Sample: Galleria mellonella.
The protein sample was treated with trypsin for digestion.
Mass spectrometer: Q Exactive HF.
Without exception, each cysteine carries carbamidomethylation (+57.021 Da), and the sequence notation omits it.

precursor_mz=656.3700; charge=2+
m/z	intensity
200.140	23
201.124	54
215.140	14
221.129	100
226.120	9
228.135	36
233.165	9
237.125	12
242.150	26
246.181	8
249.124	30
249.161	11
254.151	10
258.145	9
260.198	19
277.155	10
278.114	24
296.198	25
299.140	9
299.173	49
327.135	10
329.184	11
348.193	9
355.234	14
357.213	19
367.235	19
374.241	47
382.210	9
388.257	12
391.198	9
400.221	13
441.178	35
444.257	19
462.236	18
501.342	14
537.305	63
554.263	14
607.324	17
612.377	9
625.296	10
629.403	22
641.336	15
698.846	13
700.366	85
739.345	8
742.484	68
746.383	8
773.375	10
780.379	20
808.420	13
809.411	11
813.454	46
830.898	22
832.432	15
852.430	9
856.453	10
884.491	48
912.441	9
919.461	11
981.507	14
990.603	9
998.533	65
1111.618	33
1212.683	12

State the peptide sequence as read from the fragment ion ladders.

The precursor ion (m/z 656.3700, charge 2+) has a neutral mass of 1310.725 Da.

y series, read from the C-terminus, starting from water plus a proton (19.018):
y2 260.198: +241.180 = possibly K + L/I
y3 374.241: +114.043 = N
y4 537.305: +163.064 = Y
y5 700.366: +163.061 = Y
y6 813.454: +113.088 = L/I
y7 884.491: +71.037 = A
y8 998.533: +114.042 = N
y9 1111.618: +113.085 = L/I
From the last y ion up to MH+: 200.11 = possibly L/I + S, or T + V

Reading from the N-terminal end, the b series starts at a proton (1.007):
b2 201.124: +200.117 = possibly L/I + S, or T + V
b? 612.377: +411.253 = a stretch that the mass alone does not identify

These steps get as far as {200.117}LNALYYN{241.180}, leaving the gaps open. L stands for leucine or isoleucine, which have the same mass.

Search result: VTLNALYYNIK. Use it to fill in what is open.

The gap of 200.117 is VT, calculated 200.116.
The gap of 241.180 is IK, calculated 241.179.
The whole peptide comes to 1310.723 Da, against 1310.725 measured.

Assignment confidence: 99%
Fragment ions:
- b2+, 201.12
- y2+, 260.20
- b3-H2O+, 296.20
- LNA internal, 299.17
- TLN internal, 329.18
- ALY internal, 348.19
- y3-NH3+, 357.21
- y3+, 374.24
- YNI internal, 391.20
- TLNA internal, 400.22
- YYN internal, 441.18
- NALY internal, 462.24
- y4+, 537.31
- LYYN internal, 554.26
- b6+, 612.38
- y5+, 700.37
- y6+, 813.45
- y7+, 884.49
- y8-NH3+, 981.51
- y8+, 998.53
- y9+, 1111.62